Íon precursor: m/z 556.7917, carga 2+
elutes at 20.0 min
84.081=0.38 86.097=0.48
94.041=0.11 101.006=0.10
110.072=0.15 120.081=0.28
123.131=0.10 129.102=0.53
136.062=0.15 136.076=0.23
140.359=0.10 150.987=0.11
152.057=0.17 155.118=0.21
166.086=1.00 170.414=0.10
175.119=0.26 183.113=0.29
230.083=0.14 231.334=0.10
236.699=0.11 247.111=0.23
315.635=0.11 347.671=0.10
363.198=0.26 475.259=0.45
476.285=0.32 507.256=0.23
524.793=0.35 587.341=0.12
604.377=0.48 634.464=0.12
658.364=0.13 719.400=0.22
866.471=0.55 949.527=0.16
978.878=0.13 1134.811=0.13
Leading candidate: VM[Oxidation]FDKITSR
Assignment confidence: 99%
Mods: oxidation on M2
Chemical formula: C48H81N13O15S
Mass error: -0.7 ppm
Share of listed intensity explained: 52%
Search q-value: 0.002
Protein match: Ribonucleoside-diphosphate reductase large subunit (RRM1, P23921)
Protein positions: 13-21
Taxon: Homo sapiens
Order not fixed by the main ion series: T7-S8
Annotated peaks: 866.471 is y7 | 86.097 is imm L/I | 604.377 is y5 | 475.259 is y8-CH4SO++ | 84.081 is imm K-NH3 | 524.793 is prec-CH4SO++ | 476.285 is y4 | 183.113 is b2-CH4SO | 120.081 is imm F | 363.198 is y3 | 175.119 is y1 | 247.111 is b2 | 507.256 is y8++ | 719.400 is y6

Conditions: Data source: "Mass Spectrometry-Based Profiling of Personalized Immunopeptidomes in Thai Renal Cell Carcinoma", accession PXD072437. Sample from Homo sapiens. Sample conditions: material: kidney tumour tissue; clinical group: renal cell carcinoma; extract: HLA class I immunopeptides (W6/32 immunoprecipitation); fraction: 1. These are peptides measured without any protease digest. Instrument | Q Exactive HF.